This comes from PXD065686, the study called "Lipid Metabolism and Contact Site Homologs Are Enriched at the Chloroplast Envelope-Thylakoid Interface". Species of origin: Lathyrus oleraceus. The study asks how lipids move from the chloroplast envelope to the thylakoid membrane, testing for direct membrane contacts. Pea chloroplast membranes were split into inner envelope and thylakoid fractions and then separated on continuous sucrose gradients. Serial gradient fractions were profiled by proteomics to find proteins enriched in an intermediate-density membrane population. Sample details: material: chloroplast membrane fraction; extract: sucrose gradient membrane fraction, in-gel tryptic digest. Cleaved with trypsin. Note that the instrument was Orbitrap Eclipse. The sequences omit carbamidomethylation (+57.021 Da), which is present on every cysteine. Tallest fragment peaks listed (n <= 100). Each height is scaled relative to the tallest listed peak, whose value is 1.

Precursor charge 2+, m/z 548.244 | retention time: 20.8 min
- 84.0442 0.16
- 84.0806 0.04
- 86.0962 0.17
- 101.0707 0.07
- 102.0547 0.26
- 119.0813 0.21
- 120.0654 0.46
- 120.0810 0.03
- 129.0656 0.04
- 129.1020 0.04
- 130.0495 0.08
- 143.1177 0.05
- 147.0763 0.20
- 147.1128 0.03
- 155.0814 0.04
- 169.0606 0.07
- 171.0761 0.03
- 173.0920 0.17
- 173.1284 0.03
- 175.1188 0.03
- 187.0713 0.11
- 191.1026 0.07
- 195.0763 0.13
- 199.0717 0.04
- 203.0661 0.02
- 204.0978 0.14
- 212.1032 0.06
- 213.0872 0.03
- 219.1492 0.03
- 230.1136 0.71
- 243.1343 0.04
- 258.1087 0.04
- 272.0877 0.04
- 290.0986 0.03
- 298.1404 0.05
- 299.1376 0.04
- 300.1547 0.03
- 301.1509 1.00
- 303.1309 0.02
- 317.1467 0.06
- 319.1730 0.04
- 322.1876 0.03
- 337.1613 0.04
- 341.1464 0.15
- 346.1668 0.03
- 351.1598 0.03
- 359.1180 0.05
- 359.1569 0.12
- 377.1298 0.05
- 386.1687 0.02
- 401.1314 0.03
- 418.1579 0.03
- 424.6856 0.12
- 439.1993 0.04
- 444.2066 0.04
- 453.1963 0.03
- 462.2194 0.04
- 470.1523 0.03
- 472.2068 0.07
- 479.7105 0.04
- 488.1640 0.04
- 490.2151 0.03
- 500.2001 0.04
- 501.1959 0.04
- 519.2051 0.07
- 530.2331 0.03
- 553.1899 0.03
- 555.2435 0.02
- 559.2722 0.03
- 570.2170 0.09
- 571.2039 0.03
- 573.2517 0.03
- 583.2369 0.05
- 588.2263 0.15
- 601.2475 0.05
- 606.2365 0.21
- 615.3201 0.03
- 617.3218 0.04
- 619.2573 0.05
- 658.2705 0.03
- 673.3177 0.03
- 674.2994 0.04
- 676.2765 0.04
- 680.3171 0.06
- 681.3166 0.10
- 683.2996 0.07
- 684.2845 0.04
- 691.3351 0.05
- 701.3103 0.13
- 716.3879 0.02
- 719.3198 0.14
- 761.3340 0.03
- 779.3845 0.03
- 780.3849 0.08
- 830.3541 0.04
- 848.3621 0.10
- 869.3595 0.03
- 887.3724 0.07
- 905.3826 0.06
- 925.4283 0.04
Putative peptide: TQSSDSIEGAT [99%]
Mods: none; Monoisotopic mass: 1094.4728 Da; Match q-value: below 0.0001; Protein's organism: Pisum sativum; Measured neutral mass: 1094.473 Da; Order taken from the database: T1-Q2, S4-D5
Peak identities:
  230.1136 b2
  120.0654 y1
  102.0547 y1-H2O
  606.2365 b6
  173.0920 y2-H2O
  86.0962 Imm-L/I
  84.0442 Imm-E-H2O
  588.2263 b6-H2O
  719.3198 b7
  701.3103 b7-H2O
  359.1569 y4-H2O
  848.3621 b8
  101.0707 Imm-Q
  887.3724 b9-H2O
  191.1026 y2
  519.2051 b5
  212.1032 b2-H2O
  317.1467 b3
  905.3826 b9
  377.1298 internal SSDS
  258.1087 internal EGA
  830.3541 b8-H2O
  501.1959 b5-H2O
  674.2994 y7-H2O
  299.1376 b3-H2O
  272.0877 internal SSD-H2O
  213.0872 b2-NH3
  418.1579 internal QSSD
  761.3340 y8-H2O
  559.2722 y6-H2O
  290.0986 internal SSD
  300.1547 internal IEG
  303.1309 internal QSS
  386.1687 b4-H2O